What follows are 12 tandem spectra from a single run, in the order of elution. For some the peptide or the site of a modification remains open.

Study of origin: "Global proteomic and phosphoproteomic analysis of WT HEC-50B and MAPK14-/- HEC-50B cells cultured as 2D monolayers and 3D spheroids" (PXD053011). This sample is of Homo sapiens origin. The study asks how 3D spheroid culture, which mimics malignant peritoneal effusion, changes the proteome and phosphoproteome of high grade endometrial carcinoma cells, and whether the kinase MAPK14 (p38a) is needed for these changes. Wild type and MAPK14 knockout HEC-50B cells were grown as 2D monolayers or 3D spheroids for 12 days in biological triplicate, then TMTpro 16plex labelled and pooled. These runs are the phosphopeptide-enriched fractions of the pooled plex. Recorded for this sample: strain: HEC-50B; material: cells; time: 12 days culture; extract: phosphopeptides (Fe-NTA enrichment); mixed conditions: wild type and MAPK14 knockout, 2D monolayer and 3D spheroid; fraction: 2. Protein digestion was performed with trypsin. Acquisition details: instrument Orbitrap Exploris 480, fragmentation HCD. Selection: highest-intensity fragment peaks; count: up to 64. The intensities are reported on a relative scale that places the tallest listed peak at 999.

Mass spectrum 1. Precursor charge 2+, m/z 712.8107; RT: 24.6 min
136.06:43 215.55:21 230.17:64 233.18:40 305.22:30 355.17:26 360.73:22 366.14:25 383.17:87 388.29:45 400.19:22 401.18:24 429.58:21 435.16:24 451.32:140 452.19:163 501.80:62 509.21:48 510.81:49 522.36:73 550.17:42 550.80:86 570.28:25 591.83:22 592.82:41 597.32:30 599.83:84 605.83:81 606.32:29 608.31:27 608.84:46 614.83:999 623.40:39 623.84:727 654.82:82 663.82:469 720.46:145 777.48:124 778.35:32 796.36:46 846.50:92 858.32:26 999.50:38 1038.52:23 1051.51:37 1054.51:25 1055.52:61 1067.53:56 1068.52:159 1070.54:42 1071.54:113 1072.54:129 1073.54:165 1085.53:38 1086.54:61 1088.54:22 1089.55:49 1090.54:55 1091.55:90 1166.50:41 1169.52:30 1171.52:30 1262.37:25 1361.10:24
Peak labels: y(1) 451.32, y(2) 522.36, y(3) 623.40, y(4) 720.46, y(4)++ 360.73, y(5) 777.48, y(7)++ 550.80, y(8)++ 608.31, y(6)-H3PO4 846.50, y(7)-H3PO4++ 501.80, b(3)-H3PO4 383.17, b(4)-H3PO4 550.17, precursor-H3PO4++ 663.82, tag ion 305.22
Sequences that fit:
- [Acetyl]-S[Phospho]DRS[Phospho]GPTAK[TMTpro] | 0.99
PTMs: acetylation on the N-terminus, phosphorylation on S1, phosphorylation on S4 and a TMTpro tag on K9
Matched intensity: 26%
Backbone bonds with an ion: 7 of 8
Protein: Protein PRRC2A (PRRC2A, P48634)
Position in protein: 2-10
Observed mass: 1423.607 Da

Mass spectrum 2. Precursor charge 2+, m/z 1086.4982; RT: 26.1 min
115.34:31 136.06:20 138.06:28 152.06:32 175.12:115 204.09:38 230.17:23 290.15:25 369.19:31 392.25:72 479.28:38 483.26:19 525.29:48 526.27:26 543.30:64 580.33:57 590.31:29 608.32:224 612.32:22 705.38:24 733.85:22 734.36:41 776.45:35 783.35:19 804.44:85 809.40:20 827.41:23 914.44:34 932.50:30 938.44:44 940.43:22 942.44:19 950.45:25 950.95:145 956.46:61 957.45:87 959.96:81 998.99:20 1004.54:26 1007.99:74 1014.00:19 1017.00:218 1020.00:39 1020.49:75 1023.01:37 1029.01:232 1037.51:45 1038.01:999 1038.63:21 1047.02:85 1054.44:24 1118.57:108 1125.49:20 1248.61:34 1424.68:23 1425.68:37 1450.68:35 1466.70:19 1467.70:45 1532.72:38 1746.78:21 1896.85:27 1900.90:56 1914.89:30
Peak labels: y(1) 175.12, y(2) 290.15, y(4) 543.30, b(1) 392.25, b(2) 479.28, b(3) 608.32, b(4) 705.38, b(5) 804.44, b(6) 932.50, b(8) 1118.57, y(4)-H2O 525.29, y(4)-NH3 526.27, y(5)-H3PO4 612.32, y(7)-H3PO4 827.41, y(8)-H3PO4 956.46, y(13)-H3PO4 1466.70, y(13)-H3PO4++ 733.85, b(3)-H2O 590.31, b(15)-H3PO4++ 950.45, a(3) 580.33, a(5) 776.45, precursor-H3PO4++ 1037.51, int(PRD) 369.19
Sequences that fit:
- [TMTpro]-SSEPVQADESQS[Phospho]PRDR | 0.95
PTMs: a TMTpro tag on the N-terminus and phosphorylation on S12
Matched intensity: 29%
Backbone bonds with an ion: 10 of 15
Protein: Tight junction protein ZO-3 (TJP3, O95049)
Position in protein: 845-860
Observed mass: 2170.982 Da

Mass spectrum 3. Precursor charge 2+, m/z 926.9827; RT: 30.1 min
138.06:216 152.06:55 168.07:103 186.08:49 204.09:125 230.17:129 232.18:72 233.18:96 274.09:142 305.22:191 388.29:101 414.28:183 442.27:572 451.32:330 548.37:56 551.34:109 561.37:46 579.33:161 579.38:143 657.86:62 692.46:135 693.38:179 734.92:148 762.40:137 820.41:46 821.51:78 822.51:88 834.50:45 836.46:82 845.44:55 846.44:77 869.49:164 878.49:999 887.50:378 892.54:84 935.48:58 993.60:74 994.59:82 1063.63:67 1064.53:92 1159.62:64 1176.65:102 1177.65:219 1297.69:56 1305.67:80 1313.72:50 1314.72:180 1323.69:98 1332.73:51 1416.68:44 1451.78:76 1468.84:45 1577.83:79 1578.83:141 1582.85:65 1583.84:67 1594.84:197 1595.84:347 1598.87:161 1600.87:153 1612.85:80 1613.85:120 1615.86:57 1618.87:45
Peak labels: y(1) 451.32, y(2) 579.38, y(3) 692.46, y(4) 821.51, y(5) 892.54, y(6) 993.60, b(1) 442.27, b(2) 579.33, b(3) 693.38, y(2)-H2O 561.37, y(8)-H3PO4 1176.65, y(9)-H3PO4 1313.72, b(4)-H3PO4 762.40, a(1) 414.28, a(2) 551.34, tag ion 305.22, y(6) 13C 994.59
Sequences that fit:
- [TMTpro]-HHNS[Phospho]TAELQK[TMTpro] | 0.95
PTMs: a TMTpro tag on the N-terminus, phosphorylation on S4 and a TMTpro tag on K10
Matched intensity: 31%
Backbone bonds with an ion: 9 of 9
Protein: Multidrug resistance-associated protein 1 (ABCC1, P33527)
Position in protein: 927-936
Observed mass: 1851.951 Da

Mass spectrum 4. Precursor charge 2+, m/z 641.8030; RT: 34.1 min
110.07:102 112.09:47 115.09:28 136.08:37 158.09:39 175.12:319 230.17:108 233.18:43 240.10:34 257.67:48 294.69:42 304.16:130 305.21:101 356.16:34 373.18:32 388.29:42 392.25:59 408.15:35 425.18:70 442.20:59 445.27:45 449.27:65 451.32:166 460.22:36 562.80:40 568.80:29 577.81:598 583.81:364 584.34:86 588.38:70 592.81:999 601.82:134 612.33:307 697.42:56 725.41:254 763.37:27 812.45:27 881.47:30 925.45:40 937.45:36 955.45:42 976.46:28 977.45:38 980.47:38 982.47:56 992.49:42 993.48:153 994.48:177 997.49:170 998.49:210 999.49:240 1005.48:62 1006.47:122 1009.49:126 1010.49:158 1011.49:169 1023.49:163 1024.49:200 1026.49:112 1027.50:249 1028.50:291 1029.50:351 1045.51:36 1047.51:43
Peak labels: y(1) 175.12, y(2) 304.16, b(1) 392.25, b(2) 449.27, b(3) 612.33, b(4) 725.41, b(5) 812.45, y(1)-NH3 158.09, y(3)-H3PO4 373.18, y(4)-H3PO4 460.22, b(6)-H3PO4 881.47, a(3) 584.34, a(4) 697.42, precursor-H3PO4++ 592.81, imm R-NH3 112.09, imm Y 136.08, tag ion 305.21
Sequences that fit:
- [TMTpro]-SGYLSS[Phospho]ER | 0.98
PTMs: a TMTpro tag on the N-terminus and phosphorylation on S6
Matched intensity: 32%
Backbone bonds with an ion: 7 of 7
Protein: Ezrin (EZR, P15311)
Position in protein: 144-151
Observed mass: 1281.591 Da

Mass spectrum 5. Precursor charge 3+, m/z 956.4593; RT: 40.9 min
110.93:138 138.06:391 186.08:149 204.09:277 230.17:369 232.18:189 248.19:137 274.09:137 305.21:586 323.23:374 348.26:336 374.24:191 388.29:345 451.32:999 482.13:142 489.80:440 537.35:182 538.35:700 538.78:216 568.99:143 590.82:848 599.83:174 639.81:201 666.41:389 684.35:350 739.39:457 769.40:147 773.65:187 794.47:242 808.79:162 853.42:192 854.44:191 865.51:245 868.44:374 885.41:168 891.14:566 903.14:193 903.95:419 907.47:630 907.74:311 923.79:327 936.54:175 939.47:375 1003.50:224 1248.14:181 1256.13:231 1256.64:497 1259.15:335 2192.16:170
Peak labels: y(1) 451.32, y(2) 538.35, y(3) 666.41, y(4) 794.47, y(5) 865.51, y(6) 936.54, b(4)++ 538.78, b(6)++ 639.81, b(4)-H3PO4++ 489.80, b(6)-H3PO4++ 590.82, precursor-H3PO4+++ 923.79, tag ion 305.21
Sequences that fit:
- [TMTpro]-S[Phospho]K[TMTpro]GDSDIS[Phospho]DEEAAQQSK[TMTpro] | 0.98
PTMs: a TMTpro tag on the N-terminus, phosphorylation on S1, a TMTpro tag on K2, phosphorylation on S8 and a TMTpro tag on K17
Matched intensity: 35%
Backbone bonds with an ion: 8 of 16
Protein: Zinc finger CCCH domain-containing protein 13 (ZC3H13, Q5T200)
Position in protein: 1010-1026
Observed mass: 2866.356 Da

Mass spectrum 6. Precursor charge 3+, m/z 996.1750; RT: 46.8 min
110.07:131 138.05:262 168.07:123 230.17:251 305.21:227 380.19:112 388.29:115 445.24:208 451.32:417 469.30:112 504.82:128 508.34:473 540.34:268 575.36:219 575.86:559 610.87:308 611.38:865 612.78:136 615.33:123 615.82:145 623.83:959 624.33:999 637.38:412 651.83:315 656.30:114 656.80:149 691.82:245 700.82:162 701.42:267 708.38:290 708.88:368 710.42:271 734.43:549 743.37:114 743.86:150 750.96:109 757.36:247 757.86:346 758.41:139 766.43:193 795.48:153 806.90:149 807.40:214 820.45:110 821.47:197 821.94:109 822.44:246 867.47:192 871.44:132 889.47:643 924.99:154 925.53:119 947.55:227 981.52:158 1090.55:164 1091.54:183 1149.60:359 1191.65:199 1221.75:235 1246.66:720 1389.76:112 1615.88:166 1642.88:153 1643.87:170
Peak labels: y(1) 451.32, y(2) 508.34, y(3) 637.38, y(4) 766.43, y(5) 867.47, y(6) 981.52, y(8) 1149.60, y(9) 1246.66, y(9)++ 623.83, b(4) 820.45, b(10)++ 700.82, b(11)++ 757.36, b(12)++ 806.90, y(9)-NH3++ 615.33, b(5)-H3PO4 889.47, b(5)-H3PO4++ 445.24, b(8)-H2O++ 612.78, b(9)-H2O++ 656.30, b(10)-H3PO4++ 651.83, b(10)-H2O++ 691.82, b(11)-H3PO4++ 708.38, b(13)-H3PO4 1642.88, b(13)-H3PO4++ 821.94, int(PPAN) 380.19, tag ion 305.21, y(9)++ 13C 624.33, b(9)-H2O++ 13C 656.80, b(11)-H3PO4++ 13C 708.88, b(12)++ 13C 807.40, b(13)-H3PO4 13C 1643.87
Sequences that fit:
- [TMTpro]-ERTES[Phospho]PSASALVQPPANTEEGK[TMTpro] | 0.95
PTMs: a TMTpro tag on the N-terminus, phosphorylation on S5 and a TMTpro tag on K22
Matched intensity: 54%
Backbone bonds with an ion: 12 of 21
Protein: Cordon-bleu protein-like 1 (COBLL1, Q53SF7)
Position in protein: 1002-1023
Observed mass: 2985.503 Da

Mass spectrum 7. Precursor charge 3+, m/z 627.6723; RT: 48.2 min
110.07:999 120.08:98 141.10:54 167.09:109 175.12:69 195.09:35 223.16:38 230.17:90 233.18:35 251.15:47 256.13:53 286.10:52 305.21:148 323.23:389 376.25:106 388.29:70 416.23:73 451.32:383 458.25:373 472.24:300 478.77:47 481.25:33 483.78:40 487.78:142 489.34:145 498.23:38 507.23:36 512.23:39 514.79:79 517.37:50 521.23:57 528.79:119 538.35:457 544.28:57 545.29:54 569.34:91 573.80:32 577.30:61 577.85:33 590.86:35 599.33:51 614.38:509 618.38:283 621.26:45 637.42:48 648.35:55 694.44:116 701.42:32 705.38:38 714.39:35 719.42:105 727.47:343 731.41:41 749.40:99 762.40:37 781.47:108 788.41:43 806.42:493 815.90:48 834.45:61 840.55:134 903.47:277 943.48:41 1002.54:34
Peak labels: y(1) 451.32, y(2) 538.35, y(3) 637.42, y(4) 694.44, y(5) 781.47, b(1) 376.25, b(2) 489.34, b(3) 618.38, b(4) 719.42, b(5) 834.45, b(4)-H2O 701.42, b(6)-H3PO4 903.47, b(7)-H3PO4 1002.54, tag ion 305.21
Sequences that fit:
- [TMTpro]-ALETDS[Phospho]VSGVSK[TMTpro] | 0.90
PTMs: a TMTpro tag on the N-terminus, phosphorylation on S6 and a TMTpro tag on K12
Matched intensity: 28%
Backbone bonds with an ion: 10 of 11
Protein: Polycomb protein SUZ12 (SUZ12, Q15022)
Position in protein: 721-732
Observed mass: 1879.995 Da

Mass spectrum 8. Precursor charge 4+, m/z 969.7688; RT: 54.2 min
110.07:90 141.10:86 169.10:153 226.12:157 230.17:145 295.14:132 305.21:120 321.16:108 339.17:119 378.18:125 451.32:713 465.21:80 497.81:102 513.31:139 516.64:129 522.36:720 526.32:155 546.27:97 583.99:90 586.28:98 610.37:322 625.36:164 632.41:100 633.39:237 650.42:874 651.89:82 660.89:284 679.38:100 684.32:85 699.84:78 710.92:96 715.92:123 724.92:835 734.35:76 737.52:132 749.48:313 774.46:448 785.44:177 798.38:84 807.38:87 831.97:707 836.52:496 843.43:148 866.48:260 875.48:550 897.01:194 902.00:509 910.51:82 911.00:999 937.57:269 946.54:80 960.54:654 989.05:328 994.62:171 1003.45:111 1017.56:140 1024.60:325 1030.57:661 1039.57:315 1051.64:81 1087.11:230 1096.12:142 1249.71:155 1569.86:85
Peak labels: y(1) 451.32, y(2) 522.36, y(3) 650.42, y(4) 749.48, y(5) 836.52, y(6) 937.57, y(7) 1024.60, y(9) 1249.71, y(9)++ 625.36, y(13)++ 843.43, b(1) 737.52, b(3) 994.62, b(3)++ 497.81, b(4) 1051.64, b(4)++ 526.32, b(6)++ 610.37, b(7)++ 660.89, b(8)++ 724.92, b(9)++ 774.46, b(10)++ 831.97, b(11)++ 875.48, b(12)++ 911.00, b(13)++ 960.54, b(14)++ 989.05, b(15)++ 1039.57, b(16)++ 1096.12, y(3)-H2O 632.41, y(3)-NH3 633.39, b(7)-H2O++ 651.89, b(8)-H2O++ 715.92, b(11)-H2O++ 866.48, b(12)-H2O++ 902.00, b(15)-H2O++ 1030.57, b(16)-H2O++ 1087.11, int(PA-CO) 141.10, int(PA) 169.10, int(PQ) 226.12, tag ion 305.21
Sequences that fit:
- [TMTpro]-K[TMTpro]QEGPATQVDSAVGTLPATS[Phospho]PQSTSVQAK[TMTpro] | 0.85
- [TMTpro]-K[TMTpro]QEGPATQVDSAVGTLPAT[Phospho]SPQSTSVQAK[TMTpro] | 0.10
PTMs: a TMTpro tag on the N-terminus, a TMTpro tag on K1, phosphorylation on S20 and a TMTpro tag on K29
Matched intensity: 82%
Backbone bonds with an ion: 22 of 28
Protein: Isoform 6 of Treacle protein (TCOF1, Q13428-6)
Position in protein: 1054-1082
Observed mass: 3875.046 Da

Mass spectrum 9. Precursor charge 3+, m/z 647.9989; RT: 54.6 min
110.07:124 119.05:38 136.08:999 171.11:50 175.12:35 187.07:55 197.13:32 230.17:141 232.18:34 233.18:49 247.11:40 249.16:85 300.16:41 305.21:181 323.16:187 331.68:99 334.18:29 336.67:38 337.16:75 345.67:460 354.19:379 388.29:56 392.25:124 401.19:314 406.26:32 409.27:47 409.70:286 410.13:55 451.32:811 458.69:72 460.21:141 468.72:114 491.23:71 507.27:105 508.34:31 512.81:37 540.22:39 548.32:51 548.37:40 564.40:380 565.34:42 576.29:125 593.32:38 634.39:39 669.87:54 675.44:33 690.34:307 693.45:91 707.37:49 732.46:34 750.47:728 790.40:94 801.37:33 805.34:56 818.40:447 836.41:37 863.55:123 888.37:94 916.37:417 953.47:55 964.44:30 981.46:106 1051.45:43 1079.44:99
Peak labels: y(1) 451.32, y(2) 564.40, y(3) 693.45, y(4) 750.47, y(5) 863.55, b(1) 392.25, b(2) 507.27, b(5) 916.37, b(6) 1079.44, y(3)-H2O 675.44, y(4)-H2O 732.46, b(3)-H3PO4 576.29, b(4)-H3PO4 690.34, b(5)-H3PO4 818.40, b(6)-H3PO4 981.46, a(5) 888.37, a(6) 1051.45, int(IG) 171.11, int(GE) 187.07, int(IGE) 300.16, int(YIG) 334.18, imm Y 136.08, tag ion 305.21
Sequences that fit:
- [TMTpro]-SDS[Phospho]NQYIGELK[TMTpro] | 0.99
PTMs: a TMTpro tag on the N-terminus, phosphorylation on S3 and a TMTpro tag on K11
Matched intensity: 59%
Backbone bonds with an ion: 8 of 10
Protein: Ecotropic viral integration site 5 protein homolog (EVI5, O60447)
Position in protein: 687-697
Observed mass: 1940.975 Da

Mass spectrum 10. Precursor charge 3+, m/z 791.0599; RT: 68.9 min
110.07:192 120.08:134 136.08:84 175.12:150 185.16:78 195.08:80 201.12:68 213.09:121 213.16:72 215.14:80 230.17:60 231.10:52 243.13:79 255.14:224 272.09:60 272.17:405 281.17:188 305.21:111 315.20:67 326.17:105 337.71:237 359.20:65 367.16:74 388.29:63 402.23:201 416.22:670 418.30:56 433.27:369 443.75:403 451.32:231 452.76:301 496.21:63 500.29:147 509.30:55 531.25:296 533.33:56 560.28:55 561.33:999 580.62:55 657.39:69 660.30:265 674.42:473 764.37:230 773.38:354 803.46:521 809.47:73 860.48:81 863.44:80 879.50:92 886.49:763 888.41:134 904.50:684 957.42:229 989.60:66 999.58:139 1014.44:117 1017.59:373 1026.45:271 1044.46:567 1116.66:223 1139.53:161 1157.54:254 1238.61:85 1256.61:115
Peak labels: y(1) 175.12, y(2) 272.17, y(3) 359.20, y(4) 416.22, y(5) 531.25, y(6) 660.30, y(7) 773.38, y(8) 888.41, b(1) 433.27, b(2) 561.33, b(3) 674.42, b(4) 803.46, b(5) 904.50, b(6) 1017.59, b(7) 1116.66, y(2)-NH3 255.14, y(9)-H3PO4 957.42, y(10)-H3PO4 1044.46, y(11)-H3PO4 1157.54, y(12)-H3PO4 1256.61, b(3)-NH3 657.39, b(5)-H2O 886.49, b(6)-H2O 999.58, a(2) 533.33, a(6) 989.60, int(LV-CO) 185.16, int(LS) 201.12, int(ET-H2O) 213.09, int(LV) 213.16, int(TL) 215.14, int(ET) 231.10, int(LE) 243.13, tag ion 305.21
Sequences that fit:
- [TMTpro]-QQLETLVLSS[Phospho]DLEDGSPR | 0.95
- [TMTpro]-QQLETLVLS[Phospho]SDLEDGSPR | 0.05
PTMs: a TMTpro tag on the N-terminus and phosphorylation on S10
Matched intensity: 69%
Backbone bonds with an ion: 15 of 17
Protein: Caspase recruitment domain-containing protein 9 (CARD9, Q9H257)
Position in protein: 416-433
Observed mass: 2370.158 Da

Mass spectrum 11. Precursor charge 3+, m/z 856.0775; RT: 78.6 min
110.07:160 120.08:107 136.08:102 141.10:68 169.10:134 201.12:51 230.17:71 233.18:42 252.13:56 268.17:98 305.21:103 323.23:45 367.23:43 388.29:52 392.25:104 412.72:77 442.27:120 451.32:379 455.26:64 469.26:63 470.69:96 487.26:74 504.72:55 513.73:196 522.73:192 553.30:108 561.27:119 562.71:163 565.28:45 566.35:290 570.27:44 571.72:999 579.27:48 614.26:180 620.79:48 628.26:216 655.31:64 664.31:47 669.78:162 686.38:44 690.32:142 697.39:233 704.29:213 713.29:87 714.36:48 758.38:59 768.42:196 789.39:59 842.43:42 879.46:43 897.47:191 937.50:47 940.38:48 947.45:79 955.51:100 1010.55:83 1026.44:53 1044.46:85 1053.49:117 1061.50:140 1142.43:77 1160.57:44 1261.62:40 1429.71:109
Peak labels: y(1) 451.32, y(2) 566.35, y(3) 697.39, y(4) 768.42, y(5) 897.47, y(6) 1010.55, b(1) 442.27, b(5) 940.38, b(5)++ 470.69, b(7) 1142.43, b(7)++ 571.72, b(8)++ 628.26, y(5)-H2O 879.46, b(7)-H3PO4 1044.46, b(7)-H3PO4++ 522.73, b(7)-H2O++ 562.71, b(8)-H3PO4++ 579.27, b(9)-H2O++ 669.78, b(10)-H2O++ 713.29, int(SL) 201.12, imm H 110.07, tag ion 305.21
Sequences that fit:
- [TMTpro]-HSS[Phospho]EDSDITSLIEAMDK[TMTpro] | 0.55
- [TMTpro]-HS[Phospho]SEDSDITSLIEAMDK[TMTpro] | 0.40
Protein: Transmembrane protein 131 (TMEM131, Q92545)
Position in protein: 1340-1356
Observed mass: 2565.211 Da

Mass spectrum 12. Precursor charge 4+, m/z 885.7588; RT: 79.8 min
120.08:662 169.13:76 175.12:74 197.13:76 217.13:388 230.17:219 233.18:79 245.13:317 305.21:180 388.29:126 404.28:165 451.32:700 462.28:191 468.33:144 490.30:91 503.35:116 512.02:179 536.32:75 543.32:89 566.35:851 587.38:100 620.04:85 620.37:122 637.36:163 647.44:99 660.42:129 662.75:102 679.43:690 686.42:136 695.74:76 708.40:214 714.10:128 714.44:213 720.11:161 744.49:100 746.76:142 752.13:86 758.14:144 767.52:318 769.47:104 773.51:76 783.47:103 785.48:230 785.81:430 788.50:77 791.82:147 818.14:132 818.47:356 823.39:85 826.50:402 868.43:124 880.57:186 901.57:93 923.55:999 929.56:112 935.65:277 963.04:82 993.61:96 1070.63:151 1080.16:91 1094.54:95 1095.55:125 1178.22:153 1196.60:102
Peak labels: y(1) 451.32, y(2) 566.35, y(3) 679.43, y(4) 826.50, y(5) 923.55, y(5)++ 462.28, y(6) 1070.63, b(1) 404.28, b(2) 503.35, b(3) 935.65, b(3)++ 468.33, b(8)++ 929.56, b(8)+++ 620.04, b(6)-H3PO4++ 767.52, b(8)-H3PO4++ 880.57, b(10)-H3PO4++ 993.61, int(FP-CO) 217.13, int(FP) 245.13, imm F 120.08, tag ion 305.21, b(8)+++ 13C 620.37
Sequences that fit:
- [TMTpro]-VVK[TMTpro]PK[TMTpro]S[Phospho]PEPEATLTFPFLDK[TMTpro] | 0.99
PTMs: a TMTpro tag on the N-terminus, a TMTpro tag on K3, a TMTpro tag on K5, phosphorylation on S6 and a TMTpro tag on K20
Matched intensity: 56%
Backbone bonds with an ion: 10 of 19
Protein: LIM and calponin homology domains-containing protein 1 (LIMCH1, Q9UPQ0)
Position in protein: 713-732
Observed mass: 3539.006 Da